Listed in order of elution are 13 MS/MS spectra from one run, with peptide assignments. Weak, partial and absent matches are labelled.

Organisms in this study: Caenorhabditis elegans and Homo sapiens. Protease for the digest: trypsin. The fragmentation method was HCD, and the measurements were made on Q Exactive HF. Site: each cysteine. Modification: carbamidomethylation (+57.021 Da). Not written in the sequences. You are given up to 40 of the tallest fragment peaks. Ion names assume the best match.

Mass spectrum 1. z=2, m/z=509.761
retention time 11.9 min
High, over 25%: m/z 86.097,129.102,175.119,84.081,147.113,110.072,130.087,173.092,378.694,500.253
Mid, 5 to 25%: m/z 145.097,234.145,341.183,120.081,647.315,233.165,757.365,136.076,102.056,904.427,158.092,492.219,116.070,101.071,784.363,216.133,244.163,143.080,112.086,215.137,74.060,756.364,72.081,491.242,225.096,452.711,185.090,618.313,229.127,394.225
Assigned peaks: 147.113 is y1; 234.145 is y2; 757.365 is y6; 904.427 is y7; 647.315 is b5; 129.102 is y1-18; 130.087 is y1-17; 216.133 is y2-18; 233.165 is a2; 500.253 is precursor-18^2+; 225.096 is int. HS; 84.081 is imm. K-17; 86.097 is imm. L/I; 110.072 is imm. H; 112.086 is imm. R-17; 120.081 is imm. F
Suggested sequence: IFDRDHSK via the M+1 peak
Match confidence: confident, 99%
PTMs: none; Cleavages seen: 5 of 7; From protein: Putative phospholipase B-like 3 (Y54F10AM.8, Q9BL07)

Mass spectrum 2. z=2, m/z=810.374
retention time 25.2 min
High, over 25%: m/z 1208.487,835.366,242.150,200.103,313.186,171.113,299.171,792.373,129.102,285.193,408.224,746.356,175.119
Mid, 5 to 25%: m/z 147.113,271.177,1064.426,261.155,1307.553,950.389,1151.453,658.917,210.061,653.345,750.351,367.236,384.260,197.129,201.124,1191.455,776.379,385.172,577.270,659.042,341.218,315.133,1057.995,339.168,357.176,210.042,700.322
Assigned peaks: 175.119 is y1; 577.270 is y5; 835.366 is y8; 950.389 is y9; 1064.426 is y10; 1151.453 is y11; 1208.487 is y12; 1307.553 is y13; 171.113 is b2; 242.150 is b3; 313.186 is b4; 1191.455 is y12-17; 285.193 is a4; 200.103 is int. GAA; 299.171 is int. GAAV
Suggested sequence: IGAAVGSNN(deam)GNSSSNNR
Match confidence: confident, 99%
PTMs: deamidation on N9; Cleavages seen: 10 of 16; From protein: RRM domain-containing protein (sup-46, Q9XVS2)

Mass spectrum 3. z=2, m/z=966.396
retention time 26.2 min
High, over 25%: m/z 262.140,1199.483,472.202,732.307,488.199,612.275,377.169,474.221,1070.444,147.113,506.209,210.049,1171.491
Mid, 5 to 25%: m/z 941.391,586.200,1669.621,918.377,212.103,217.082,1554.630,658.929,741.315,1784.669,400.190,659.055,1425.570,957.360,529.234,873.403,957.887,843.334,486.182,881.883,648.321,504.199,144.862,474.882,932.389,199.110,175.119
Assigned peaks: 147.113 is y1; 262.140 is y2; 377.169 is y3; 506.209 is y4; 732.307 is y6; 400.190 is b3; 612.275 is b5; 741.315 is b6; 941.391 is b8; 1070.444 is b9; 1199.483 is b10; 1425.570 is b12; 1554.630 is b13; 1669.621 is b14; 1784.669 is b15; 488.199 is y4-18; 843.334 is y7-18; 1171.491 is a10; 212.103 is int. NP; 586.200 is int. PEEDD
Suggested sequence: RENPDEEAEEPEEDDK via the M+1 peak
Match confidence: confident, 99%
PTMs: none; Cleavages seen: 10 of 15; From protein: Nuclear export mediator factor NEMF (CELE_Y82E9BR.18, Q9BKR5)

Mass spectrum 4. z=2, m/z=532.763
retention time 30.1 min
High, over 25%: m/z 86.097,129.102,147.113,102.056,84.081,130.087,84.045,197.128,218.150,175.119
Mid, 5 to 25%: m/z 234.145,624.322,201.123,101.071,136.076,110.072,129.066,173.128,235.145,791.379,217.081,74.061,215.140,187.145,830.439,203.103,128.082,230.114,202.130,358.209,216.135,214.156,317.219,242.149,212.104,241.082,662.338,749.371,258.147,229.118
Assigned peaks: 147.113 is y1; 358.209 is y3; 215.140 is b2; 129.102 is y1-18; 130.087 is y1-17; 197.128 is b2-18; 187.145 is a2; 74.061 is imm. T; 84.045 is imm. E-18; 84.081 is imm. K-17; 86.097 is imm. L/I; 101.071 is imm. Q; 102.056 is imm. E
Suggested sequence: ITM(ox)QESPNK via the M+1 peak
Match confidence: unlikely, 25%

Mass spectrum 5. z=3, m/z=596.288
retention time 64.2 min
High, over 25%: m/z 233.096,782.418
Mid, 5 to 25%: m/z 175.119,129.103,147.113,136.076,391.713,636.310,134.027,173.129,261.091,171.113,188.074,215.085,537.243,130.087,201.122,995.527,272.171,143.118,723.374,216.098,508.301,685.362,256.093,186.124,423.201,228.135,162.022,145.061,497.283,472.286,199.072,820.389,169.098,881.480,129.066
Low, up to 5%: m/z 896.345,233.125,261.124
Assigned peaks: 147.113 is y1; 497.283 is y4; 685.362 is y6; 782.418 is y7; 391.713 is y7^2+; 881.480 is y8; 129.103 is y1-18; 130.087 is y1-17; 423.201 is int. PSTH; 537.243 is int. PSTHN; 636.310 is int. PSTHNV
Suggested sequence: CVGSEGSLN(deam)VPSTHNVK via the M+1 peak
Match confidence: likely, 80%
Other possibilities: CVGSEGSLNVPSTHNVK via the M+2 peak, unlikely, 10%
The 1 Da shift has two readings: isotope or deamidation.
From protein: Nicotinic receptor-associated protein 4 (nra-4, H2KYE0)

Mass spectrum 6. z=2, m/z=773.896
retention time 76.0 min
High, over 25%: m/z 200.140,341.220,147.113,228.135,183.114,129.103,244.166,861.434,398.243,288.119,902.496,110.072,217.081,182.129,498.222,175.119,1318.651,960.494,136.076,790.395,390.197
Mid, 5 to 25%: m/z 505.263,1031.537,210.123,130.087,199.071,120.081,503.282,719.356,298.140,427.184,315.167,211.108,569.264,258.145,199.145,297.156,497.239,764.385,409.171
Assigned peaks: 147.113 is y1; 390.197 is y3; 503.282 is y4; 719.356 is y6; 790.395 is y7; 861.434 is y8; 960.494 is y9; 1031.537 is y10; 1318.651 is y13; 228.135 is b2; 315.167 is b3; 129.103 is y1-18; 130.087 is y1-17; 258.145 is y2-18; 210.123 is b2-18; 211.108 is b2-17; 297.156 is b3-18; 298.140 is b3-17; 427.184 is b4-17; 497.239 is b5-18; 498.222 is b5-17; 200.140 is a2; 764.385 is precursor-18^2+; 199.071 is int. SE-18; 217.081 is int. SE; 288.119 is int. SEA
Suggested sequence: QVSEAAVAASELNEK via the M+1 peak
Match confidence: confident, 99%
PTMs: none; Cleavages seen: 10 of 14; From protein: Homeobox protein cut-like (CELE_Y56A3A.7, A7DTF5)

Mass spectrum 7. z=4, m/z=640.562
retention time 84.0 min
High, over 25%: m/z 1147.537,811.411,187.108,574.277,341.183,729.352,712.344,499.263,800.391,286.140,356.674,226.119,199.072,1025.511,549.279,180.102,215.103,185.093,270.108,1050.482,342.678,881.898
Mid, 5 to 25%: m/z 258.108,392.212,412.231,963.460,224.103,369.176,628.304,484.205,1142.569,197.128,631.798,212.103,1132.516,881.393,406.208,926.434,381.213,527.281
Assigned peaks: 412.231 is y3; 499.263 is y4; 628.304 is y5; 729.352 is y6; 800.391 is y7; 963.460 is y8; 1050.482 is y9; 1147.537 is y10; 574.277 is y10^2+; 199.072 is b2-18; 270.108 is b3-18; 369.176 is b4-18; 484.205 is b5-18; 1132.516 is b11-17; 286.140 is int. AVD; 549.279 is int. PVSHQ; 712.344 is int. PVSHQY
Suggested sequence: ESAVDVPVSHQYVPSYATESHQK via the M+1 peak
Match confidence: probable, 90%
PTMs: none; Cleavages seen: 8 of 22; From protein: Na(+)/H(+) exchange regulatory cofactor-like protein nrfl-1 (nrfl-1, G5EDM4)

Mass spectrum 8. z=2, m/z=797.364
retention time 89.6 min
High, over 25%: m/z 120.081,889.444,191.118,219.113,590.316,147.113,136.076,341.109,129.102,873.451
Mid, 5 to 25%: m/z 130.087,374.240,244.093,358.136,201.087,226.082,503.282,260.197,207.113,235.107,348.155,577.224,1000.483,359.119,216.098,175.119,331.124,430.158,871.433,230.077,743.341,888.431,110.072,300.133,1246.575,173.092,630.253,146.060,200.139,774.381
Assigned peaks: 147.113 is y1; 260.197 is y2; 374.240 is y3; 503.282 is y4; 590.316 is y5; 889.444 is y7; 1246.575 is y10; 219.113 is b2; 348.155 is b3; 577.224 is b5; 129.102 is y1-18; 130.087 is y1-17; 774.381 is y6-18; 871.433 is y7-18; 1000.483 is y8-17; 191.118 is a2; 173.092 is int. AE-28; 201.087 is int. AE; 216.098 is int. EN-28; 226.082 is int. EN-18; 230.077 is int. ND; 244.093 is int. EN; 300.133 is int. PW(ox); 331.124 is int. SEN; 341.109 is int. END-18; 358.136 is int. NDQ; 359.119 is int. END; 430.158 is int. AEND; 630.253 is int. PW(ox)SEN; 743.341 is int. PW(ox)SENI; 120.081 is imm. F
Suggested sequence: FAENDQPW(ox)SENIK
Match confidence: possible, 60%
Other possibilities: FAENDQP(ox)WSENIK, unlikely, 15%
These differ only in where the modification sits.

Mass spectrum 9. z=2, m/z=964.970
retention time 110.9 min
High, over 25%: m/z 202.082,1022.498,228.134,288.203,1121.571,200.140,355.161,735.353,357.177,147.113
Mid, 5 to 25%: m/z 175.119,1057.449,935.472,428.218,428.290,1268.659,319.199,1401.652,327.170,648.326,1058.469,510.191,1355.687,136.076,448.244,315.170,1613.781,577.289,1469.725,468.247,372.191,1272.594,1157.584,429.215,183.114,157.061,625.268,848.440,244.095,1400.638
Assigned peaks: 147.113 is y1; 319.199 is y3; 448.244 is y4; 577.289 is y5; 648.326 is y6; 735.353 is y7; 848.440 is y8; 935.472 is y9; 468.247 is y9^2+; 1022.498 is y10; 1121.571 is y11; 1268.659 is y12; 1355.687 is y13; 1469.725 is y14; 1613.781 is y16; 202.082 is b2; 315.170 is b3; 372.191 is b4; 355.161 is b4-17; 200.140 is int. NL-28; 228.134 is int. NL
Suggested sequence: SNLGSNSFVSSLSAEEATK via the M+1 peak
Match confidence: confident, 99%
PTMs: none; Cleavages seen: 16 of 18; From protein: Protein CLASP-2 (cls-2, P32744)

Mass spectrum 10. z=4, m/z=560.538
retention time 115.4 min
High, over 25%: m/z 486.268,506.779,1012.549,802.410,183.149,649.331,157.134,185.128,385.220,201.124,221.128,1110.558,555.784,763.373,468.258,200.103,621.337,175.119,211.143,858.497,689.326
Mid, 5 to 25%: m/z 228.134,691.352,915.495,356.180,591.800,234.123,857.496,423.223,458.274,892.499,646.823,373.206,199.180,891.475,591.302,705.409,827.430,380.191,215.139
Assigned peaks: 423.223 is y3; 689.326 is y5; 802.410 is y6; 915.495 is y7; 1012.549 is y8; 506.779 is y8^2+; 385.220 is b3; 486.268 is b4; 649.331 is b5; 763.373 is b6; 468.258 is b4-18; 458.274 is a4; 621.337 is a5; 555.784 is precursor-18^4+; 183.149 is int. PI-28; 211.143 is int. PI; 380.191 is int. IEH
Suggested sequence: RVETYNQSTFPIIEHFEK via the M+1 peak
Match confidence: confident, 99%
PTMs: none; Cleavages seen: 9 of 17; From protein: UMP-CMP kinase 1 (C29F7.3, O17622)

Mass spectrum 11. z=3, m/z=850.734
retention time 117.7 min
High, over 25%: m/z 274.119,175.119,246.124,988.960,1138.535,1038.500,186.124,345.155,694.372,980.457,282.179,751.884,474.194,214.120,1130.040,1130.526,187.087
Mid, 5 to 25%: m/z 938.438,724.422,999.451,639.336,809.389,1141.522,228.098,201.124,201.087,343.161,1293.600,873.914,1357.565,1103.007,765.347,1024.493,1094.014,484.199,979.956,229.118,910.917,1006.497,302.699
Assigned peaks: 175.119 is y1; 694.372 is y11^2+; 751.884 is y12^2+; 809.389 is y13^2+; 873.914 is y14^2+; 938.438 is y15^2+; 988.960 is y16^2+; 1038.500 is y17^2+; 1103.007 is y18^2+; 1138.535 is y19^2+; 274.119 is b2; 345.155 is b3; 474.194 is b4; 979.956 is y16-18^2+; 980.457 is y16-17^2+; 1094.014 is y18-18^2+; 246.124 is a2; 201.087 is int. AE; 201.124 is int. VT; 229.118 is int. EV
Suggested sequence: SWAEVTEEDDELASRLEEERR via the M+1 peak
Match confidence: confident, 99%
PTMs: none; Cleavages seen: 10 of 20; From protein: Histone RNA hairpin-binding protein (cdl-1, Q09599)

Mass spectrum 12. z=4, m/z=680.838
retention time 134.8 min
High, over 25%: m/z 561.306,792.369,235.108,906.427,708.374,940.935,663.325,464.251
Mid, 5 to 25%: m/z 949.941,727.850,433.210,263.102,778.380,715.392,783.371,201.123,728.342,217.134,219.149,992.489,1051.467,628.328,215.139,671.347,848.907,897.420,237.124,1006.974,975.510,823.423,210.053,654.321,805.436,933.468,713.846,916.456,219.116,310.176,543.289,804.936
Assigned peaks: 310.176 is y2; 464.251 is y4; 561.306 is y5; 708.374 is y6; 663.325 is b11^2+; 727.850 is b12^2+; 792.369 is b13^2+; 848.907 is b14^2+; 906.427 is b15^2+; 949.941 is b16^2+; 654.321 is b11-18^2+; 783.371 is b13-18^2+; 897.420 is b15-18^2+; 940.935 is b16-18^2+; 215.139 is a2; 201.123 is int. SL
Suggested sequence: EIDDRNRPLTDEELDSLFPPGYK via the M+1 peak
Match confidence: probable, 90%
PTMs: none; Cleavages seen: 10 of 22; From protein: Splicing factor 3B subunit 1 domain-containing protein (sftb-1, G5EEQ8)

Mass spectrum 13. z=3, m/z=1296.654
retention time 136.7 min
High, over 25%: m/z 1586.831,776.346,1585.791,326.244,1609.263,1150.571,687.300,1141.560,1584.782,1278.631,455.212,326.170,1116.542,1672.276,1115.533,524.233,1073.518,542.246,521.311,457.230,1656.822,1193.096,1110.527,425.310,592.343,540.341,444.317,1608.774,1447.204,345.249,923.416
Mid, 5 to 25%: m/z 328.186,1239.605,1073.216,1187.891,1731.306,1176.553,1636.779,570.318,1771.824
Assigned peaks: 345.249 is y3; 444.317 is y4; 1584.782 is y14; 1608.774 is y29^2+; 326.244 is b3; 425.310 is b4; 540.341 is b5; 1771.824 is y32-17^2+; 1585.791 is y14 isotope; 1609.263 is y29^2+ isotope
Suggested sequence: IVIVDEPEVVHEAAPEEVHHAPEEVEEAEEVVVVK via the M+3 peak
Match confidence: possible, 60%